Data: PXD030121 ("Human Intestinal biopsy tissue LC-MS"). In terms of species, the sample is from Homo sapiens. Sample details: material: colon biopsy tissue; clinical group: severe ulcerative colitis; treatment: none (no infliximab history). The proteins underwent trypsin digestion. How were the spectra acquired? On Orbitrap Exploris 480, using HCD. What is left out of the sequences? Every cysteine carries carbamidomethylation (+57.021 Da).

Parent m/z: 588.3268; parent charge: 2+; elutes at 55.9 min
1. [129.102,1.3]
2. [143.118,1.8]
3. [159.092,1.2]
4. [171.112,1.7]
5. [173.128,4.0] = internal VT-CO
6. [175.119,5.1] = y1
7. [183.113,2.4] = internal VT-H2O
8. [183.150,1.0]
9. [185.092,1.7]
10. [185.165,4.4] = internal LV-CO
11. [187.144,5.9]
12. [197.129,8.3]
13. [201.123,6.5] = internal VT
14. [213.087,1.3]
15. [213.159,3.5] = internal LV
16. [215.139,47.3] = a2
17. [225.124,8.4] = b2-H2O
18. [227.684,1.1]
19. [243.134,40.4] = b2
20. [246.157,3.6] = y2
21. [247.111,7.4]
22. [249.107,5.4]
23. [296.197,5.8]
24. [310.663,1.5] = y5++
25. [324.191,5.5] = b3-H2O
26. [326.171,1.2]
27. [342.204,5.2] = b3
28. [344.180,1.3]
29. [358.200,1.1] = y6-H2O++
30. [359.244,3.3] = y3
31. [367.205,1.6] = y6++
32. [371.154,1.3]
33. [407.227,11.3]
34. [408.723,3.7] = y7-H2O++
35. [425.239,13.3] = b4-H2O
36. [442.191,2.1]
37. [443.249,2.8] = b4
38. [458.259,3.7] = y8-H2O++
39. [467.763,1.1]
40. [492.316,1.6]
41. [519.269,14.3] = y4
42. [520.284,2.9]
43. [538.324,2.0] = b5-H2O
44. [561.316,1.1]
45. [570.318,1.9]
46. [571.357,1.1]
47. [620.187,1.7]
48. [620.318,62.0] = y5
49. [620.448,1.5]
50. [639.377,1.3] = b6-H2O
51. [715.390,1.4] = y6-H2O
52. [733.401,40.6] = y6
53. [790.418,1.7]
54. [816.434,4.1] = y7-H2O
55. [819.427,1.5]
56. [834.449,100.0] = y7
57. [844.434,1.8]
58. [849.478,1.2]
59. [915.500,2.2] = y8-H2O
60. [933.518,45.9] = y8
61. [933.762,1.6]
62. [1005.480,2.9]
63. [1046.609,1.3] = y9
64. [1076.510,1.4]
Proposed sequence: ELVTLTCLAR
Assignment confidence: 0.99
Formula: C50H90N14O16S | Calculated monoisotopic mass: 1174.6380 Da | Explained intensity: 84% | Backbone bonds with an ion: 9 of 9 | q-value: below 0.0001 | Precursor neutral mass: 1174.639 Da